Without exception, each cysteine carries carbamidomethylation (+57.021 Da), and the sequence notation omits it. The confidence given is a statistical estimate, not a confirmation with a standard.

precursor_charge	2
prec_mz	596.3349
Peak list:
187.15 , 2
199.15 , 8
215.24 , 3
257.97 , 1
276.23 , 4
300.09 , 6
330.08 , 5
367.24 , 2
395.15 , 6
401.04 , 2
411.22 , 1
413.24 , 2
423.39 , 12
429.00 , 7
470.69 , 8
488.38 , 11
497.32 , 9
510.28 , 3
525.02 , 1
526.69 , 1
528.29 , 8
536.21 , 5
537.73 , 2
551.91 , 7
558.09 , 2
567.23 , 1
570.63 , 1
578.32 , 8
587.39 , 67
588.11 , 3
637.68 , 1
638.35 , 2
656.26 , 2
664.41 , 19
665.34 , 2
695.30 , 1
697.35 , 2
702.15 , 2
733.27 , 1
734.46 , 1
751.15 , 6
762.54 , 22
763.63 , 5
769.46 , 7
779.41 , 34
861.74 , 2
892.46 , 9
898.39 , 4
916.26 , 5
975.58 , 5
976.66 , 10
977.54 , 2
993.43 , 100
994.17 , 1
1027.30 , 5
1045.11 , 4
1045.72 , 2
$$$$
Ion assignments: 276.23 -> y2 +EK | 423.39 -> y3 +F | 536.21 -> y4 +L | 664.41 -> y6 +GA | 779.41 -> y7 +D | 892.46 -> y8 +L | 993.43 -> y9 +T | 497.32 -> y9^2 | 199.15 -> b2 +VV | 300.09 -> b3 +T | 413.24 -> b4 +L | 528.29 -> b5 +D | 656.26 -> b7 +GA | 769.46 -> b8 +L | 762.54 -> y7-NH3 | 975.58 -> y9-H2O | 976.66 -> y9-NH3 | 488.38 -> y9-H2O^2 | 395.15 -> b4-H2O | 510.28 -> b5-H2O | 638.35 -> b7-H2O | 898.39 -> b9-H2O | 587.39 -> prec-H2O^2 | 665.34 -> y6 M+1 | 763.63 -> y7-NH3 M+1 | 977.54 -> y9-NH3 M+1
Sequence: VVTLDGALFEK (confidence 0.99)
Calculated monoisotopic mass: 1190.6547 Da
Precursor error: +0.5 ppm
Explained intensity: 80%
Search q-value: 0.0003
Observed mass: 1190.655 Da
Stretches of unproven order: G6-A7, E10-K11

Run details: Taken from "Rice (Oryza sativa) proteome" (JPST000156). This one is from Oryza sativa. Shotgun proteogenomics of undifferentiated cultured rice cells to build a proteome database that maps peptides to the rice genome and finds novel gene features. Tryptic digests were analysed unfractionated or after strong cation exchange or isoelectric focusing fractionation. Digestion of the proteins employed trypsin. Mass spectrometer: LTQ Orbitrap. The fragment scans are low resolution (about ±0.5 m/z).